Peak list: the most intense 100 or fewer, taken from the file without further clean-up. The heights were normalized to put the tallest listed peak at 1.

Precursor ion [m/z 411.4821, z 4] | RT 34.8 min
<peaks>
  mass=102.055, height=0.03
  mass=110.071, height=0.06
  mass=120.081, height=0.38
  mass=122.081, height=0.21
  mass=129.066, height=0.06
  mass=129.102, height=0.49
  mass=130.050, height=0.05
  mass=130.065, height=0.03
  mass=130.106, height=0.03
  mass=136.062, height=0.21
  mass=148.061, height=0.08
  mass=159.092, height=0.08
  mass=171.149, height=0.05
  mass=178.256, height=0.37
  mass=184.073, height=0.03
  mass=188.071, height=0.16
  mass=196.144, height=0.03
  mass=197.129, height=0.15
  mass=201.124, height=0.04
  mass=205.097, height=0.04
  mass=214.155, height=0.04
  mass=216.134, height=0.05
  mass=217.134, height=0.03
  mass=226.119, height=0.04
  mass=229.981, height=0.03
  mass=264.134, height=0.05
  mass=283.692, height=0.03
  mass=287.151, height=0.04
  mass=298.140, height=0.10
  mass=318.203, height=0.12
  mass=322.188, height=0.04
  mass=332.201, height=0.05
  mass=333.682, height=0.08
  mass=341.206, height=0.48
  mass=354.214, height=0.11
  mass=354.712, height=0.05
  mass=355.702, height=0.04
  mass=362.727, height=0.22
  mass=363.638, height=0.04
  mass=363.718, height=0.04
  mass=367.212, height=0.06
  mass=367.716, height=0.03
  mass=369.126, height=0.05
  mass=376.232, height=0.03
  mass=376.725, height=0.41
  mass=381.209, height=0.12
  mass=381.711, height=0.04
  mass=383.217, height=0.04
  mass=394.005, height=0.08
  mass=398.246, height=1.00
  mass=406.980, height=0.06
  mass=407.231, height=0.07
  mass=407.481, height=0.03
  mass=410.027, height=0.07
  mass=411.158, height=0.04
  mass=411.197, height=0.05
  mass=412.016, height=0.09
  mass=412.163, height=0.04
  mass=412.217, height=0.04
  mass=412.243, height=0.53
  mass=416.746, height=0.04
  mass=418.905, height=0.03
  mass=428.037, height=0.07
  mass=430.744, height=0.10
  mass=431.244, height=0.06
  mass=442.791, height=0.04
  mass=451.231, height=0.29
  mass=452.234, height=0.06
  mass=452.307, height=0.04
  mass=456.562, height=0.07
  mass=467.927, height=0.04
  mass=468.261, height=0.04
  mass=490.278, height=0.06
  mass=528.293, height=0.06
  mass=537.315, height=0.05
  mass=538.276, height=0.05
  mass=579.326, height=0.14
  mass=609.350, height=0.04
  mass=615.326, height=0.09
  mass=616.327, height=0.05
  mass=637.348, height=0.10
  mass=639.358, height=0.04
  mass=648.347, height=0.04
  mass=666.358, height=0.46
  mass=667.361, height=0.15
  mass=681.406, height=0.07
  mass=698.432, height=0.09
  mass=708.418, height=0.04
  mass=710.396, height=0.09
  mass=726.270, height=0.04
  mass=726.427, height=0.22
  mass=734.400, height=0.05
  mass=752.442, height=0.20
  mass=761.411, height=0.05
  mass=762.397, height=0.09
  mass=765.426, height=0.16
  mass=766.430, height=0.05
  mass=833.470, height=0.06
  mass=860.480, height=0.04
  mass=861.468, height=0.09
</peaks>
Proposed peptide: QIFRSFVVSKFRE, probability 99%
Mods: none | Chemical formula: C77H119N21O19 | Bond coverage: 7 of 12 | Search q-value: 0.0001 | From protein: Protein SON (SON, P18583) | Protein positions: 7-19 | Protein's organism: Homo sapiens | Residues whose order the peaks leave open: Q1-I2, R4-V7, F11-R12
Annotation:
666.36 → y5
120.08 → imm F
451.23 → y3
765.43 → y6
667.36 → y5 M+1
579.33 → y4
381.21 → b6-H2O++
430.74 → b7-H2O++
861.47 → b7-NH3
762.40 → b6-NH3
615.33 → b5-NH3
333.68 → y5++
148.06 → y1
407.23 → parent-NH3++++
528.29 → b4-NH3
431.24 → b7-H2O++ M+1
452.23 → y3 M+1
490.28 → internal RSFV
406.98 → parent-H2O++++
761.41 → b6-H2O
538.28 → internal FRSF
616.33 → b5-NH3 M+1
130.05 → y1-H2O
766.43 → y6 M+1
648.35 → y5-H2O
467.93 → y11+++
383.22 → y6++
860.48 → b7-H2O
214.16 → a2
381.71 → b6-H2O++ M+1
226.12 → y3++
468.26 → y11+++ M+1
418.91 → y10+++
407.48 → parent-NH3++++ M+1
102.06 → imm E

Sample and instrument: Source organism: Homo sapiens. The sample: material: cell lysate affinity pull-down; extract: anti-HA pull-down. Protease: Glu-C. Instrument used: Orbitrap Fusion Lumos. Fragmentation used: HCD.